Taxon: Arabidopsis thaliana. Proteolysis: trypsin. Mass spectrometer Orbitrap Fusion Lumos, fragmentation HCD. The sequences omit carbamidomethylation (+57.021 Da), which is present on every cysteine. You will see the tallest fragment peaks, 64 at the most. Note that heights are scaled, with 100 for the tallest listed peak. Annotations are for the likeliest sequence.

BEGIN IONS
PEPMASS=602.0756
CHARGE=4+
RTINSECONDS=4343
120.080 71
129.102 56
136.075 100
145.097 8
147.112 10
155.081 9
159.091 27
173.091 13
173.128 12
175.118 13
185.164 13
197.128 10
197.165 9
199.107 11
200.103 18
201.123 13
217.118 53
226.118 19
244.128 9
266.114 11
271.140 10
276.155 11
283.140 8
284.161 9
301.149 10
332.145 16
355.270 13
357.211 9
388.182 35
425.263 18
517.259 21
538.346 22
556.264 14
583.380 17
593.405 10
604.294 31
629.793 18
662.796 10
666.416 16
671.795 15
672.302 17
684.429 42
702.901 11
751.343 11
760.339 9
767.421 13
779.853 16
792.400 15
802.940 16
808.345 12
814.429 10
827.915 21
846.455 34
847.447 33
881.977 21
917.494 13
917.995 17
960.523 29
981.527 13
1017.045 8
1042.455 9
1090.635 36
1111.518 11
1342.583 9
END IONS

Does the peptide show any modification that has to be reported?
No reportable modification.

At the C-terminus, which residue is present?
It is arginine (R).

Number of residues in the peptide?
It contains 24 residues.

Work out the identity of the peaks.
| m/z | ion |
|---|---|
| 1090.635 | y9 |
| 846.455 | y15^2 |
| 538.346 | y4 |
| 827.915 | b18^2 |
| 881.977 | y16^2 |
| 226.118 | internal TAA-18 |
| 425.263 | y3 |
| 200.103 | internal AAG |
| 917.995 | y17^2 M+1 |
| 802.940 | y14^2 |
| 767.421 | y13^2 |
| 201.123 | b2 |
| 175.118 | y1 |
| 917.494 | y17^2 |
| 981.527 | y19^2 |
| 173.128 | a2 |
| 702.901 | y12^2 |
| 271.140 | internal AAGA |
| 301.149 | internal TAAG |
| 244.128 | internal TAA |
| 284.161 | b3-18 |
| 1017.045 | y20^2 |

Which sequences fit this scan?
- LSTAAGAAASAEGEKPLENVILHR (0.99)

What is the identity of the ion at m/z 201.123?
The signal at m/z 201.123 is annotated b2: the first 2 residues (LS), charge 1+.

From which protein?
(thale cress) hypothetical protein (AT9943_LOCUS7035, A0A7G2E9Y2), residues 428 to 451 (shared; other genes: 2).

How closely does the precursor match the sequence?
Calculated m/z: 602.0750; error: +0.9 ppm.